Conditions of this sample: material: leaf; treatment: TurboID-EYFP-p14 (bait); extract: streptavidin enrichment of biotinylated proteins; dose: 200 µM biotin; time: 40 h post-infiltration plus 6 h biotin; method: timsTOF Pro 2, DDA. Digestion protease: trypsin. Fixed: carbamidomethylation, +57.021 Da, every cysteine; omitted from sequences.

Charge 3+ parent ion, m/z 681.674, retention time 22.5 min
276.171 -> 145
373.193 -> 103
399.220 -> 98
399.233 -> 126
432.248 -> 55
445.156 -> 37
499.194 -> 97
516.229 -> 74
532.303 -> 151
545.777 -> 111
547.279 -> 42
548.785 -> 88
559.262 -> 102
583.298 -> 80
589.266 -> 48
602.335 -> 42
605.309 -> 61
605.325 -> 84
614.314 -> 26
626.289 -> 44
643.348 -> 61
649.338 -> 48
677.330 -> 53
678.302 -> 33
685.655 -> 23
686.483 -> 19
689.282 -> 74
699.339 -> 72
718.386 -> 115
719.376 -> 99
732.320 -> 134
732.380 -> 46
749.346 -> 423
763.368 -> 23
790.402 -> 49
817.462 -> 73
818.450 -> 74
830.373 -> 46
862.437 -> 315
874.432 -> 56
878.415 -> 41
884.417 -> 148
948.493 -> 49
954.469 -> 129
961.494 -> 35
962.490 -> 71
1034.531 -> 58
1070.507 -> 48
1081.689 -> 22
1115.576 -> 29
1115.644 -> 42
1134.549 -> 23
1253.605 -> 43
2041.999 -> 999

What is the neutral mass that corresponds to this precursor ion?
The calculation (m/z − 1.00728) × 3 returns 2042.000 Da.

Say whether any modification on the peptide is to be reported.
No, nothing to report.

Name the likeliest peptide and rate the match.
FKEISNAYEVLSDDEKR [99%]

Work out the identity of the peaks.
276.171,b2
432.248,y3
545.777,y9^2+
547.279,y4
605.325,b5
719.376,b6
732.320,y6-17
749.346,y6
763.368,y13^2+
790.402,b7
862.437,y7
884.417,y15^2+
961.494,y8
1253.605,y10

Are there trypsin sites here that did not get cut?
2, located after K2 and K16.

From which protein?
DnaJ homolog 1, mitochondrial-like (LOC104232408, A0A1U7WVH7, Nicotiana sylvestris), residues 125 to 141 (other genes whose proteins hold it: 2).

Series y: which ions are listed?
y3, y4, y6, y7, y8, y9, y10, y13 and y15.

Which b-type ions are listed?
b2, b5, b6 and b7.